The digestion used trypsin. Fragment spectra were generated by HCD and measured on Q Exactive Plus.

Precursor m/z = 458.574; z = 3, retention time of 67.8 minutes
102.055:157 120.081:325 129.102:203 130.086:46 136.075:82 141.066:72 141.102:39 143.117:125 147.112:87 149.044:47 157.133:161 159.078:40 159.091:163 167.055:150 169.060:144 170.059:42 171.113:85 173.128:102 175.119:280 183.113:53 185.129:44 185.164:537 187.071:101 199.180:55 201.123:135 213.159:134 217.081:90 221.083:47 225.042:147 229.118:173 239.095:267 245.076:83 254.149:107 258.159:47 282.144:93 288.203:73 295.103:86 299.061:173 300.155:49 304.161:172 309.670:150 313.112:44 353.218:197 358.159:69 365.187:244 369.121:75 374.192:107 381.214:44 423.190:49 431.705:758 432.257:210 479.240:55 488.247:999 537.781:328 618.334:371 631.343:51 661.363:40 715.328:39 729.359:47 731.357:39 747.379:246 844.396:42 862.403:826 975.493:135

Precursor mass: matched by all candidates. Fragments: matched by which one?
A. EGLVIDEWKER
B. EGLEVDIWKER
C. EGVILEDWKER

It's A: EGLVIDEWKER. Count of matched b and y ions: 14 for A, 8 for B and 10 for C.

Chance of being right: 99%
Assignments: {"488.247": "y7++", "862.403": "y6+", "431.705": "y6++", "185.164": "internal LV-CO", "618.334": "y4+", "537.781": "y8++", "175.119": "y1+", "747.379": "y5+", "365.187": "y5-H2O++", "432.257": "y3+", "229.118": "internal ID", "304.161": "y2+", "159.091": "immonium W", "102.055": "a1+", "309.670": "y4++", "169.060": "b2-H2O+", "201.123": "internal ID-CO", "975.493": "y7+", "213.159": "internal LV", "143.117": "internal GL-CO", "374.192": "y5++", "187.071": "b2+", "282.144": "b3-H2O+", "217.081": "internal DE-CO", "171.113": "internal GL", "245.076": "internal DE", "358.159": "internal IDE", "479.240": "y7-H2O++", "423.190": "y6-NH3++", "300.155": "b3+", "381.214": "b4-H2O+", "844.396": "y6-H2O+", "159.078": "a2+"}